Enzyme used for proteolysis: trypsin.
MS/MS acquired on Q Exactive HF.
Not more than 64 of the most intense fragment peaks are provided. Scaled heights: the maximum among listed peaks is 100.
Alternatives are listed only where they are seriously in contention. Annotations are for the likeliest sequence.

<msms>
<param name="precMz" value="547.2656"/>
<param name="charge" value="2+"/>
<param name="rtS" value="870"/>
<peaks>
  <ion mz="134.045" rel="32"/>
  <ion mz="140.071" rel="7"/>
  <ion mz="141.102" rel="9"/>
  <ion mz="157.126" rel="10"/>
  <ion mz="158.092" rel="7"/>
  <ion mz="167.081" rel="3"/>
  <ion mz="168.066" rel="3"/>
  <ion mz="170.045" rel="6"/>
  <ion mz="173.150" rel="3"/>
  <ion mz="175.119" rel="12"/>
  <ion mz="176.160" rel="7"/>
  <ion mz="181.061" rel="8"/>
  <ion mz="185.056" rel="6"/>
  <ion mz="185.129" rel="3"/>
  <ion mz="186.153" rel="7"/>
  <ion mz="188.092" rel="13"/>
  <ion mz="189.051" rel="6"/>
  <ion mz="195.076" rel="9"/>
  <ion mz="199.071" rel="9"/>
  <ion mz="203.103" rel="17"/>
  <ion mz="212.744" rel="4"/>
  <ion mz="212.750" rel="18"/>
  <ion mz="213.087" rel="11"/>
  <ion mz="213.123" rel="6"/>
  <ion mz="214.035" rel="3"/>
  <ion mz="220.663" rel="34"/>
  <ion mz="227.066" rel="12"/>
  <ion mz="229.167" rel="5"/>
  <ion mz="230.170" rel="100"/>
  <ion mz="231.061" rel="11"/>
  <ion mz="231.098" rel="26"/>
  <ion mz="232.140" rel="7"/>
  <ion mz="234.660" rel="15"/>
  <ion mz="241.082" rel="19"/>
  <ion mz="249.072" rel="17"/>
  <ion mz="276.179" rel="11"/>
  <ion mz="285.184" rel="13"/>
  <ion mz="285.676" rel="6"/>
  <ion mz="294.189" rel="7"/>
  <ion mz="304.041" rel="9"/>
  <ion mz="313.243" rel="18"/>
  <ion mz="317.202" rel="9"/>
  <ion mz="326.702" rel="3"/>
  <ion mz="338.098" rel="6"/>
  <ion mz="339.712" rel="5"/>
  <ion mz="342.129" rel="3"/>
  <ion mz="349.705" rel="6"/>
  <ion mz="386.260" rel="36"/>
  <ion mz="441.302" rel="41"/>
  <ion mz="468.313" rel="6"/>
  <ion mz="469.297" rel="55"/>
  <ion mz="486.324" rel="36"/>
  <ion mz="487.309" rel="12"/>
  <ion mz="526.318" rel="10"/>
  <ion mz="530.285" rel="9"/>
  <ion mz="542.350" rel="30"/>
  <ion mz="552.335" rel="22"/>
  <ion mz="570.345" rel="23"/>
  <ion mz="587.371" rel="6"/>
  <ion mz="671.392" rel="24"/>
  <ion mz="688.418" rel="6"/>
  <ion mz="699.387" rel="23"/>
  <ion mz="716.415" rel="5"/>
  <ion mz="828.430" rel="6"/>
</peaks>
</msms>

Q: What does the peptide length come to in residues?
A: Its length is 7 residues.

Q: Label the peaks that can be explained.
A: 134.045 y1+ +D; 249.072 y2+ +D; 486.324 b2+ +QK(+229.16); 587.371 b3+ +T; 716.415 b4+ +E; 231.061 y2-H2O+; 468.313 b2-H2O+; 469.297 b2-NH3+; 570.345 b3-NH3+; 699.387 b4-NH3+; 349.705 b4-H2O++; 828.430 b5-NH3+; 688.418 a4+; 230.170 whole tag

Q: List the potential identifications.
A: QK(+229.16)TEEDD (prob. 0.99)